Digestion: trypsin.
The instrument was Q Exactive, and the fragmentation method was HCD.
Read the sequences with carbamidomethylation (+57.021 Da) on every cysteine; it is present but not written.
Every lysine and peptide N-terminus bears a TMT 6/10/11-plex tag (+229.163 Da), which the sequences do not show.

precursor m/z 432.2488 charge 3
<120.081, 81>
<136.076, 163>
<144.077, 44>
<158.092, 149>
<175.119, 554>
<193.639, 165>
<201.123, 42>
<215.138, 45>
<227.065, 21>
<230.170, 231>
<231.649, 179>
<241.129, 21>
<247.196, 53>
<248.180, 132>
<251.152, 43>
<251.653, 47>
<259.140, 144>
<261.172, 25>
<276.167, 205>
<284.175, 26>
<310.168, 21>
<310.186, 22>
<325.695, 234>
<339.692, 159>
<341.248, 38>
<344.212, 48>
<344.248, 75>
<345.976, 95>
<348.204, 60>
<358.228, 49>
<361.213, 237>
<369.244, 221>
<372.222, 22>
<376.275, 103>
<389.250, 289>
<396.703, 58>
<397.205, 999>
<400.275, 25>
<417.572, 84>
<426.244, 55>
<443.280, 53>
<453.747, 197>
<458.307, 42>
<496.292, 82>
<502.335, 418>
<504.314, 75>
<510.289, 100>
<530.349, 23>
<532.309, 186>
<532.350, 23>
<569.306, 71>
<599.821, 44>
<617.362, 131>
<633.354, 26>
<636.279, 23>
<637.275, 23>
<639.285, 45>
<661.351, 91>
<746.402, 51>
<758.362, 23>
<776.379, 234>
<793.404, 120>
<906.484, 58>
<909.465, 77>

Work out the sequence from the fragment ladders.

The precursor is at m/z 432.2488, its charge is 3+, and its neutral mass is 1293.725 Da.

y series read C-terminus first; origin at water plus a proton (19.018):
y1 175.119: +156.101 = R
y2 276.167: +101.048 = T
y3 389.250: +113.083 = L/I
y4 502.335: +113.085 = L/I
y5 617.362: +115.027 = D
y6 746.402: +129.040 = E
y7 909.465: +163.063 = Y
The last y ion falls 385.27 short of MH+, which corresponds to R with the terminal +229.16

b series from the N-terminal end, starting value H+ (1.007):
b(n) 793.404: +792.397 = a gap of unknown composition
b(n) 906.484: +113.080 = L/I
From the last b ion to the whole peptide (MH+, less water): 370.24 = a gap of unknown composition

So the match is RYEDLLTR, and its mass works out to 1293.724 Da. Note that the steps do not separate L from I.

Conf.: almost certain, 99%
Explained peaks: 175.119 y1, 276.167 y2, 389.250 y3, 502.335 y4, 617.362 y5, 746.402 y6, 909.465 y7, 193.639 b1²⁺, 339.692 b3²⁺, 793.404 b4, 397.205 b4²⁺, 906.484 b5, 453.747 b5²⁺, 510.289 b6²⁺, 158.092 y1-NH3, 259.140 y2-NH3, 372.222 y3-NH3, 532.309 b2-NH3, 661.351 b3-NH3, 776.379 b4-NH3, 426.244 parent-H2O³⁺, 215.138 int(LT), 136.076 imm Y, 230.170 cleaved tag